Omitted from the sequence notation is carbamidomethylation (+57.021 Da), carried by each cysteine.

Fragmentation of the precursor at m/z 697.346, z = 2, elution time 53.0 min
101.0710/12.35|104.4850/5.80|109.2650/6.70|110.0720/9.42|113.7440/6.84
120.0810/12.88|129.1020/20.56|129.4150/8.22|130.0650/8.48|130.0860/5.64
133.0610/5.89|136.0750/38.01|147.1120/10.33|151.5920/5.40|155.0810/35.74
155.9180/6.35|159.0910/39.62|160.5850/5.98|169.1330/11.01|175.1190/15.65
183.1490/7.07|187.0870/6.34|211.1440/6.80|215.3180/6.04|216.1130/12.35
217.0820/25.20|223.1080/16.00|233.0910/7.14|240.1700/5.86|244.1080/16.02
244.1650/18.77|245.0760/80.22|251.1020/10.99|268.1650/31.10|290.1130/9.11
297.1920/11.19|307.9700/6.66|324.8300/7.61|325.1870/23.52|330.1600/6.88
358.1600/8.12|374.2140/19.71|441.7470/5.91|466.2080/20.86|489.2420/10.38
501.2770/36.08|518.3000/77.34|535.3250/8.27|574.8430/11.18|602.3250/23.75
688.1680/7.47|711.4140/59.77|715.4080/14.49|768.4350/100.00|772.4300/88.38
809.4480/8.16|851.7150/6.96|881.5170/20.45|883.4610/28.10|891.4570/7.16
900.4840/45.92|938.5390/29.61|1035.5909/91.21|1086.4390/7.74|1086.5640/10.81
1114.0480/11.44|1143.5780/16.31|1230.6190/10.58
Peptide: YSGWQGLLDAQR
Reliability: 99%
Modifications: none
Molecular formula: C62H92N18O19
Calculated mass: 1392.6786 Da
Share of listed intensity explained: 31%
Cleavages seen: 10 of 11
From protein: Uncharacterized glycosyl hydrolase Rv3401 (Rv3401, P9WN13)
Protein positions: 291-302
Neutral mass: 1392.677 Da
Stretches of unproven order: A10-Q11
Fragment ions: 175.12 [y1 +R]; 374.21 [y3 +AQ]; 489.24 [y4 +D]; 602.33 [y5 +L]; 715.41 [y6 +L]; 772.43 [y7 +G]; 900.48 [y8 +Q]; 1086.56 [y9 +W]; 1143.58 [y10 +G]; 1230.62 [y11 +S]; 251.10 [b2 +YS]; 883.46 [y8-NH3]; 441.75 [y8-H2O 2+]; 233.09 [b2-H2O]; 290.11 [b3-H2O]; 223.11 [a2]; 101.07 [imm(Q)]; 136.08 [imm(Y)]; 159.09 [imm(W)]
Apparently also in the isolation window: DELPGLGPLPATGR (2+), giving 245.08 [b2]; 358.16 [b3]; 501.28 [y5]; 711.41 [y7]; 768.44 [y8]; 881.52 [y9]; 938.54 [y10]; 1035.59 [y11]

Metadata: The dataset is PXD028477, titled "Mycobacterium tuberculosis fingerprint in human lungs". The study's record names Homo sapiens and Mycobacterium tuberculosis H37Rv. Proof-of-concept study testing whether pulmonary tuberculosis can be diagnosed from exhaled breath condensate (EBC) by detecting Mycobacterium tuberculosis lipids, lipoarabinomannan and proteins. Label-free proteomics compared individual EBCs from smear-positive adult TB patients and culture- or smear-positive children with healthy adults, healthy children and adults with bacterial pneumonia, and followed some children during anti-TB treatment. Sample details: material: exhaled breath condensate; extract: total protein, trypsin digest. Proteins were proteolysed with trypsin. What were the spectra measured on? Q Exactive HF-X.